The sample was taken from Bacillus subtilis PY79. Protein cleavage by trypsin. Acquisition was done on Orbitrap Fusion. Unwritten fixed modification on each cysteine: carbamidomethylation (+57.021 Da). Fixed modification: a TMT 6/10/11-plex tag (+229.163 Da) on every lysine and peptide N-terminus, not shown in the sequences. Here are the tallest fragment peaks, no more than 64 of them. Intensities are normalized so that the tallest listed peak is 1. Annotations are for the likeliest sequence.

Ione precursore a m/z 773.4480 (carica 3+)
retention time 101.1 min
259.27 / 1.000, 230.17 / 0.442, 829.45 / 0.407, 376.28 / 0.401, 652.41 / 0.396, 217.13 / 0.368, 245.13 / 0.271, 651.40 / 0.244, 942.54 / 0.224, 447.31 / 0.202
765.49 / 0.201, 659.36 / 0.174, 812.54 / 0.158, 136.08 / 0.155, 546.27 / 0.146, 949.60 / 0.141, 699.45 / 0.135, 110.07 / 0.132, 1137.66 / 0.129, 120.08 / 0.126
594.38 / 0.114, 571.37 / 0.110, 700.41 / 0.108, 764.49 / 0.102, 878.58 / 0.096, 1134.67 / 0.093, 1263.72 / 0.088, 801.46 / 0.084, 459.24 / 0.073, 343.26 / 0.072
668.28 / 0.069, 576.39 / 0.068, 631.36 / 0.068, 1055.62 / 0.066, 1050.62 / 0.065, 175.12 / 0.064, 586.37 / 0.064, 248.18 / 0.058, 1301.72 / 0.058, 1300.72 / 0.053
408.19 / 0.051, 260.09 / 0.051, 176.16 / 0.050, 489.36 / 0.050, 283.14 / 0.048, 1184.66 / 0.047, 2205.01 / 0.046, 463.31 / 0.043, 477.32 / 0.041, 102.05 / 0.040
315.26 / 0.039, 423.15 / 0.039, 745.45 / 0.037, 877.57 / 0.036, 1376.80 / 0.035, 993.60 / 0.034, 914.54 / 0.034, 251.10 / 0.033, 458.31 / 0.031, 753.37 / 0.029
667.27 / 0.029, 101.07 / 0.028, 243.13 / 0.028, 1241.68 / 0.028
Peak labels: 175.12 [y1] | 458.31 [y4] | 586.37 [y5] | 699.45 [y6] | 812.54 [y7] | 949.60 [y8] | 1134.67 [y10] | 1263.72 [y11] | 1376.80 [y12] | 745.45 [y13^2+] | 343.26 [b1] | 571.37 [b3] | 700.41 [b4] | 829.45 [b5] | 942.54 [b6] | 1055.62 [b7] | 1184.66 [b8] | 1241.68 [b9] | 801.46 [y14-17^2+] | 315.26 [a1] | 914.54 [a6] | 101.07 [imm Q] | 102.05 [imm E] | 110.07 [imm H] | 230.17 [whole tag]
Top candidate: LLDEEIIEGQHLIQLGIR
Confidence in the match: 99%
Elemental formula: C101[13C]4H177N26[15N]O31
Calculated mass: 2317.3208 Da
Precursor error: +0.6 ppm
Bond coverage: 14 of 17
Taxon: Bacillus subtilis
Neutral mass: 2317.322 Da
Order not fixed by the main ion series: L2-D3, L15-I17